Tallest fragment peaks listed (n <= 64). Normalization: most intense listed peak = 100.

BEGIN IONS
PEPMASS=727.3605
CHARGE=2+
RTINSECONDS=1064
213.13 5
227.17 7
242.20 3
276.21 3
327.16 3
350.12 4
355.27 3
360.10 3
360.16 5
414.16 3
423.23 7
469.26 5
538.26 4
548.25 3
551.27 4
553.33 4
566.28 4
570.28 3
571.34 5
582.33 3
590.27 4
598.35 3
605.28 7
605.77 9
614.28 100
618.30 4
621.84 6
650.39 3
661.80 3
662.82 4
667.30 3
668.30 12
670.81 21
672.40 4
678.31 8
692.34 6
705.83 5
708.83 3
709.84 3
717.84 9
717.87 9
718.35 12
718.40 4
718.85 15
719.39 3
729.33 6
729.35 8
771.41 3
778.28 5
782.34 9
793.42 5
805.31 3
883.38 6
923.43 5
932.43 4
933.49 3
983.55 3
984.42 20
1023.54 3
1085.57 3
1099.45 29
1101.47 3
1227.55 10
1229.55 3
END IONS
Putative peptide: LIKDTTDEDFTR
Estimated confidence: almost certain, 99%
Close rivals: none close
Molecular formula: C62H100N16O24
Mass error: -2.2 ppm
Observed mass: 1452.706 Da
Order not fixed by the main ion series: F10-R12
Peak identities:
227.17: b2
355.27: b3
360.10: internal DED
423.23: y3
538.26: y4
553.33: b5-H2O
571.34: b5
605.28: y10-H2O++
605.77: y10-NH3++
614.28: y10++
661.80: y11-H2O++
667.30: y5
670.81: y11++
672.40: b6
718.35: precursor-H2O++
718.85: precursor-NH3++
782.34: y6
883.38: y7
984.42: y8
1099.45: y9
1227.55: y10

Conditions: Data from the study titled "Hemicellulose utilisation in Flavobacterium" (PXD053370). The sample material stems from Flavobacterium sp. F52. Conditions of this sample: strain: DSM2064 (UW101); material: whole cells; medium: minimal A medium with xyloglucan. The digesting enzyme was trypsin. Recorded on Orbitrap Fusion.